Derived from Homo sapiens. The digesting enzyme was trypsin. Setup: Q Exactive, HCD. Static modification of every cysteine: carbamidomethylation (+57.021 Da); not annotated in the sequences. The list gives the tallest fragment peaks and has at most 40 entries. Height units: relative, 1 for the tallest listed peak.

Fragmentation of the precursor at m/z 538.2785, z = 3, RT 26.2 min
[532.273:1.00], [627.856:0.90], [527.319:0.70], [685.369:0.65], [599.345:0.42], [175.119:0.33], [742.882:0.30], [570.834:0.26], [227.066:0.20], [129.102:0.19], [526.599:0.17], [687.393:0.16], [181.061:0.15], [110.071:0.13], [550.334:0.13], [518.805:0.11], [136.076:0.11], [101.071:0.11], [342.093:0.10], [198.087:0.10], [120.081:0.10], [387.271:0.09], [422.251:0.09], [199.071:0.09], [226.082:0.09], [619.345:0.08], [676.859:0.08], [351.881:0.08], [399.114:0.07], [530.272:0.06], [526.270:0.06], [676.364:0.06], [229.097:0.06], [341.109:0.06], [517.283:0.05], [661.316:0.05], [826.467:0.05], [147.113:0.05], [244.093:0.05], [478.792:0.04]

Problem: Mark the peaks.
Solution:
- y(1), 175.119
- y(3), 387.271
- y(4), 550.334
- y(5), 687.393
- y(6)^2+, 422.251
- y(7)^2+, 478.792
- y(8)^2+, 527.319
- y(9)^2+, 570.834
- y(10)^2+, 599.345
- y(11)^2+, 627.856
- y(12)^2+, 685.369
- y(13)^2+, 742.882
- b(2), 244.093
- y(6)-NH3, 826.467
- y(8)-NH3^2+, 518.805
- y(11)-NH3^2+, 619.345
- y(12)-H2O^2+, 676.364
- y(12)-NH3^2+, 676.859
- b(2)-H2O, 226.082
- b(2)-NH3, 227.066
- b(3)-H2O, 341.109
- b(3)-NH3, 342.093
- b(4)-NH3, 399.114
- b(12)-H2O^2+, 661.316
- a(1), 101.071
- precursor-H2O^3+, 532.273
- imm(H), 110.071
- imm(Y), 136.076

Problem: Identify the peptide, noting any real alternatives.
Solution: QDDGGSPIRHYLVR
Reliability: almost certain

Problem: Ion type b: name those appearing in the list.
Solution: b2.

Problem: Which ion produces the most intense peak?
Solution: The signal at m/z 532.273 is annotated precursor-H2O^3+: the whole peptide after loss of water.

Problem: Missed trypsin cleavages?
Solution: No cut occurred after R9, so the count is 1.